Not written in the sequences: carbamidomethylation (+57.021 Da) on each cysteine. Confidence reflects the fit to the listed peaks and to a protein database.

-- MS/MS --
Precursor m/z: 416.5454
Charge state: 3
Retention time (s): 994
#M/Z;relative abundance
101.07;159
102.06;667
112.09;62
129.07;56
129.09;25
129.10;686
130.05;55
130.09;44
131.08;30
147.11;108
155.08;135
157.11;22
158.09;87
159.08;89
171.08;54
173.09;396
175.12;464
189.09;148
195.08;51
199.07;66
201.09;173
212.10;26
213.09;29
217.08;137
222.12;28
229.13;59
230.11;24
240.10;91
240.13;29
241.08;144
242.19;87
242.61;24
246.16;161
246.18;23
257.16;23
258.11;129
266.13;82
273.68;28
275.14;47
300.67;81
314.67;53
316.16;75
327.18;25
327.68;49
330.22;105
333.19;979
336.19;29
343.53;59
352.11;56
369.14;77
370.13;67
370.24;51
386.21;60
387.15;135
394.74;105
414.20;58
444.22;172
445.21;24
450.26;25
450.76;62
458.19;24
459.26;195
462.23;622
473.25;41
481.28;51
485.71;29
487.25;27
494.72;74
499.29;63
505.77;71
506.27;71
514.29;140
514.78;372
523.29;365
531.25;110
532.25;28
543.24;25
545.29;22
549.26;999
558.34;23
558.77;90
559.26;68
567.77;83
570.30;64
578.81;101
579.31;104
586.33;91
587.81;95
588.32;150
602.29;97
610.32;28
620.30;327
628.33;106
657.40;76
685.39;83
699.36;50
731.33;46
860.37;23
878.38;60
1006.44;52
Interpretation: LKQEEASESAR, probability 99%
Modifications: none
Calculated mass: 1246.6153 Da
Share of listed intensity explained: 63%
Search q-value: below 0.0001
Peak assignments: 101.07 Imm-Q | 102.06 Imm-E | 112.09 Imm-R-NH3 | 131.08 internal-AS-CO | 157.11 y1-H2O | 158.09 y1-NH3 | 159.08 internal-AS | 173.09 internal-EA-CO | 175.12 y1 | 189.09 internal-SE-CO | 199.07 internal-SE-H2O | 201.09 internal-EA | 217.08 internal-SE | 229.13 y2-NH3 | 230.11 internal-QE-CO | 240.10 internal-QE-H2O | 242.19 b2 | 246.16 y2 | 257.16 internal-KQ | 258.11 internal-QE | 266.13 y5-H2O²⁺ | 275.14 y5²⁺ | 314.67 b5²⁺ | 316.16 y3-NH3 | 333.19 y3 | 369.14 internal-QEE-H2O | 370.24 b3 | 386.21 internal-KQE | 387.15 internal-QEE | 444.22 y4-H2O | 458.19 internal-QEEA | 462.23 y4 | 481.28 b4-H2O | 494.72 y9-H2O²⁺ | 499.29 b4 | 531.25 y5-H2O | 549.26 y5 | 558.77 y10-H2O²⁺ | 559.26 y10-NH3²⁺ | 567.77 y10²⁺ | 602.29 y6-H2O | 610.32 b5-H2O | 620.30 y6 | 628.33 b5 | 731.33 y7-H2O | 860.37 y8-H2O | 878.38 y8 | 1006.44 y9

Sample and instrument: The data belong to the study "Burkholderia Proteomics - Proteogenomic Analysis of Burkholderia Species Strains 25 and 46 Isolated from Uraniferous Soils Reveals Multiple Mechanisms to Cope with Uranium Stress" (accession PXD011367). Sample source (organism): Burkholderia sp. H5.7(2011). Sample conditions: strain: SRS-46; genome: SAMN08567954; material: cells; treatment: untreated (no uranium); dose: 0 µM uranium; time: 1 day; medium: 4 M medium with 0.04% yeast extract. Proteolysis was carried out with trypsin. MS instrument: Q Exactive.